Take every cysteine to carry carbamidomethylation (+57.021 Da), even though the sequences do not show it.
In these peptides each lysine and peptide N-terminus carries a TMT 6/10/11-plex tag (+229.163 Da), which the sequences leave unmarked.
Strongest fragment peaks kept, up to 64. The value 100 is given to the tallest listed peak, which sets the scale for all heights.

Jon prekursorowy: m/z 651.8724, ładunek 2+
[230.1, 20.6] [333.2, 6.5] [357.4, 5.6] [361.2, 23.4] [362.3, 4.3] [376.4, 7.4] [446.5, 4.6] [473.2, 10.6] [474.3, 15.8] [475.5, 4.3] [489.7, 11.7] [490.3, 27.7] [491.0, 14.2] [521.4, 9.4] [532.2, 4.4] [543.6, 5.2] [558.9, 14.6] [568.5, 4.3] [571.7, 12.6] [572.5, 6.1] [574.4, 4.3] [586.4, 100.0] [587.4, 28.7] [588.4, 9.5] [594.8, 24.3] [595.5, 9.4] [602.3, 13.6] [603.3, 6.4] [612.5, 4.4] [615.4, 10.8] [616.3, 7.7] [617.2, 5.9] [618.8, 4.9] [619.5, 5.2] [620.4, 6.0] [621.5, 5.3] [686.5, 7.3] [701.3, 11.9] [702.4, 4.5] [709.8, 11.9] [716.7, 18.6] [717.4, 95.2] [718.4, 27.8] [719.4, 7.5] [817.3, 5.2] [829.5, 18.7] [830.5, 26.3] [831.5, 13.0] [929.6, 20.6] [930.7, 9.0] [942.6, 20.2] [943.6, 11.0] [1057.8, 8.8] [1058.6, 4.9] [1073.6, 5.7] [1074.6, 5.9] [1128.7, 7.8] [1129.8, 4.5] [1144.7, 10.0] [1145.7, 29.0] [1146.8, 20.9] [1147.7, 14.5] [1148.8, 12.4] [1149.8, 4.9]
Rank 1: MIQDLVQAR
Reliability: confident
Runners-up: none found
Modified residues: only the fixed ones
Calculated monoisotopic mass: 1301.7328 Da
Precursor mass error: -2.0 ppm
From protein: peptidylprolyl isomerase (PECAL_4P05030, A0A8J2X3T4)
Location: 244-252
Organism: Pelagomonas calceolata
Stretches of unproven order: Q7-A8
What each peak is: 333.2: a1; 361.2: b1; 362.3: b1 isotope; 446.5: a2; 473.2: y4; 474.3: b2; 475.5: b2 isotope; 574.4: a3; 586.4: y5; 587.4: y5 isotope; 602.3: b3; 603.3: b3 isotope; 701.3: y6; 702.4: y6 isotope; 717.4: b4; 718.4: b4 isotope; 829.5: y7; 830.5: b5; 831.5: b5 isotope; 929.6: b6; 930.7: b6 isotope; 942.6: y8; 943.6: y8 isotope; 1128.7: b8; 1129.8: b8 isotope

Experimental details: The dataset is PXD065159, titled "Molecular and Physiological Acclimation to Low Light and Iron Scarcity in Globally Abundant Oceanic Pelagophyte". The sample under study is from Pelagomonas calceolata. Cell pellets lysed, proteins reduced, alkylated, trypsin digested, C18 desalted, TMT10plex labelled with pooled reference channels, five sets fractionated by high-pH C18 and analysed on an LTQ Orbitrap Velos. Sample details: strain: CCMP1756; material: cells; medium: Aquil synthetic seawater; mixed conditions: iron replete, deplete and resupply at high and low light, day and night, plus pooled reference; fraction: 4. Enzyme used for proteolysis: trypsin. Mass spectrometer LTQ Orbitrap Velos, fragmentation CID. Fragments were measured at unit resolution, so match them within 0.5 m/z.